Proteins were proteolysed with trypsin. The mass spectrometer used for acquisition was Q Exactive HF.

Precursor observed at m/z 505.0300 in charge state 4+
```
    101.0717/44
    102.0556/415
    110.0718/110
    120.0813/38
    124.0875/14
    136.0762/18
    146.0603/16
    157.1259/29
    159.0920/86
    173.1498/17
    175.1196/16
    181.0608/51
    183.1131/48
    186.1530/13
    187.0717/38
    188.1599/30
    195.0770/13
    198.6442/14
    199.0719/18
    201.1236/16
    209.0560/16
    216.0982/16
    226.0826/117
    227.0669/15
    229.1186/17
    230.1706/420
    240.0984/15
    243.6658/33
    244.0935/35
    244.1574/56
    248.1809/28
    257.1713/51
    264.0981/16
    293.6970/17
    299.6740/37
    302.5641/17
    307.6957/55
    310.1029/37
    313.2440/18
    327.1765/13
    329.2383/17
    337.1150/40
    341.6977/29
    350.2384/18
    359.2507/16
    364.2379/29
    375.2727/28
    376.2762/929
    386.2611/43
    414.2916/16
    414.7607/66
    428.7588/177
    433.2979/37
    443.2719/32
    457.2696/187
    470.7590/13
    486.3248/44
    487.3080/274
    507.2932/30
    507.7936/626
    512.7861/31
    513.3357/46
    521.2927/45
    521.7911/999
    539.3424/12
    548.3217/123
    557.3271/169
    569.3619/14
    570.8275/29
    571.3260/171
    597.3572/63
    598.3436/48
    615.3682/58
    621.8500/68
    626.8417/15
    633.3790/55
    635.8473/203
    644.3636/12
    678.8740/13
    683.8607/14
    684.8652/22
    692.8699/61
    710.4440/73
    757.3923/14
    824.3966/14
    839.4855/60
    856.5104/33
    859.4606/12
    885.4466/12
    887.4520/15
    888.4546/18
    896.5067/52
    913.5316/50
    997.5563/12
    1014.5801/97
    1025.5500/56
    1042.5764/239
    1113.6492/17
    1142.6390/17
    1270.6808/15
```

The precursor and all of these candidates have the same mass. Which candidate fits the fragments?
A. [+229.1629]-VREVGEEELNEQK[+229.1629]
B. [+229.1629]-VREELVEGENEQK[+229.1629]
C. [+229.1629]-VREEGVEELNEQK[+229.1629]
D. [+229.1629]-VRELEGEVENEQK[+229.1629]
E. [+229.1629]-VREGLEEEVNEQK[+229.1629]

Option D, [+229.1629]-VRELEGEVENEQK[+229.1629]. The number of matched b and y ions is 8 for A, 11 for B, 8 for C, 16 for D and 12 for E.

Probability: 99%
Interpreted peaks:
521.79,b7++
376.28,y1
230.17,tag ion
102.06,immonium E
487.31,y2-NH3
1042.58,b7
635.85,b9++
457.27,b6++
428.76,b5++
571.33,b8++
226.08,internal EN-H2O
1014.58,a7
710.44,b4-NH3
597.36,b3-NH3
692.87,b10++
839.49,b5-NH3
615.37,y3-H2O
244.16,y2-NH3++
1025.55,b7-NH3
633.38,y3
307.70,b3++
896.51,b6-NH3
913.53,b6
101.07,immonium Q
486.32,y2-H2O
187.07,internal EG
244.09,internal EN
856.51,b5
512.79,b7-H2O++
364.24,b4++
229.12,internal EV
329.24,b1
201.12,internal EV-CO
359.25,y1-NH3
216.10,internal EN-CO
626.84,b9-H2O++
1270.68,b9
683.86,b10-H2O++
757.39,b11++